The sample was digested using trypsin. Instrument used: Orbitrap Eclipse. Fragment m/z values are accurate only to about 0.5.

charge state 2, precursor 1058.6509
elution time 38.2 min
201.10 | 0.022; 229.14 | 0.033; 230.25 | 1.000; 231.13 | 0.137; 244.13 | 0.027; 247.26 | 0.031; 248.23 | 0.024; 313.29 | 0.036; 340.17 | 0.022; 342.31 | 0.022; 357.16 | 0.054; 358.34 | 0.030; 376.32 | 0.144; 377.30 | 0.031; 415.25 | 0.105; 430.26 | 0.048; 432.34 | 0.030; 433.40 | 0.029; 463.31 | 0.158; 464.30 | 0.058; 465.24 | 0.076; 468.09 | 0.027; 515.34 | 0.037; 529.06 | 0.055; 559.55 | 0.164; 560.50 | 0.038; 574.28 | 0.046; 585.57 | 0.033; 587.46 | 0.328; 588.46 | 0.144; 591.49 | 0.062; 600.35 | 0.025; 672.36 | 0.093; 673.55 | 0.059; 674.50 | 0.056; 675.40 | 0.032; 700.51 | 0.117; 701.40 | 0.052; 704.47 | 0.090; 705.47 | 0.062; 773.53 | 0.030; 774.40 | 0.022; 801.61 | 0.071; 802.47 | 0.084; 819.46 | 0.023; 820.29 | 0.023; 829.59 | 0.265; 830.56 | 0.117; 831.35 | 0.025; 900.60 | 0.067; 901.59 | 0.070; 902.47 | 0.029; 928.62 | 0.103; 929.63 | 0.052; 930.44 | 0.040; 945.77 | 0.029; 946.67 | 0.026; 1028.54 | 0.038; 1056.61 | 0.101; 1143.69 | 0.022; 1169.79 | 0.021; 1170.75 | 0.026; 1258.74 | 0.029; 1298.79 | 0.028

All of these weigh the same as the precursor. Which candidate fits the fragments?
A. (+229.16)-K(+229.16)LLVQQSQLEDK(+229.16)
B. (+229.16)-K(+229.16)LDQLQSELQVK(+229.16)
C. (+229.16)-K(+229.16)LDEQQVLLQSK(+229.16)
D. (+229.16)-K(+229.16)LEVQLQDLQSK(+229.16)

The answer is D.

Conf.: almost certain, 99%
Annotated peaks:
| m/z | ion |
|---|---|
| 376.32 | y1 |
| 377.30 | y1 iso1 |
| 463.31 | y2 |
| 464.30 | y2 iso1 |
| 559.55 | a1 |
| 574.28 | y3-NH3 |
| 587.46 | b1 |
| 588.46 | b1 iso1 |
| 591.49 | y3 |
| 700.51 | b2 |
| 701.40 | b2 iso1 |
| 704.47 | y4 |
| 801.61 | a3 |
| 802.47 | y5-NH3 |
| 819.46 | y5 |
| 829.59 | b3 |
| 830.56 | b3 iso1 |
| 900.60 | a4 |
| 928.62 | b4 |
| 1056.61 | b5 |
| 1169.79 | b6 |
| 1170.75 | y8-H2O |